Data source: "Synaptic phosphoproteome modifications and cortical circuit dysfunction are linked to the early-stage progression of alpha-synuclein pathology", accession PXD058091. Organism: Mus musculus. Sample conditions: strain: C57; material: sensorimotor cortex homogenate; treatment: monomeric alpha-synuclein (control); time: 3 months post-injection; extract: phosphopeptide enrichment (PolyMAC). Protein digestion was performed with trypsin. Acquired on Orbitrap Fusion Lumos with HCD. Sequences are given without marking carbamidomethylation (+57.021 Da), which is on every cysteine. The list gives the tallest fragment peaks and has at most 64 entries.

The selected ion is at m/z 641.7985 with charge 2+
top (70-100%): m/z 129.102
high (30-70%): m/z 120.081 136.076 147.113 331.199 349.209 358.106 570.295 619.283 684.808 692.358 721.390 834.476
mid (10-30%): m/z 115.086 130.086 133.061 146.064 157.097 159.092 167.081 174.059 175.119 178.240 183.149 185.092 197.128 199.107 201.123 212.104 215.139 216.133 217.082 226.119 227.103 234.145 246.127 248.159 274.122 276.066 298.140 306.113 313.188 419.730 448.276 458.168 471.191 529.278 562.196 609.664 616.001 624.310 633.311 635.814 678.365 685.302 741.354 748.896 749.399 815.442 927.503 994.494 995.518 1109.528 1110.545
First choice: (+42.01)-MDCLCIVTTK [confident, 99%]
Calculated monoisotopic mass: 1281.5767 Da; Mass error: +4.5 ppm; Share of listed intensity explained: 32%
Assigned peaks: 129.102 [y(1)-H2O], 130.086 [y(1)-NH3], 146.064 [a(1)], 147.113 [y(1)], 174.059 [b(1)], 248.159 [y(2)], 331.199 [y(3)-H2O], 349.209 [y(3)], 448.276 [y(4)], 562.196 [b(4)], 721.390 [y(6)], 834.476 [y(7)], 994.494 [y(8)], 1109.528 [y(9)]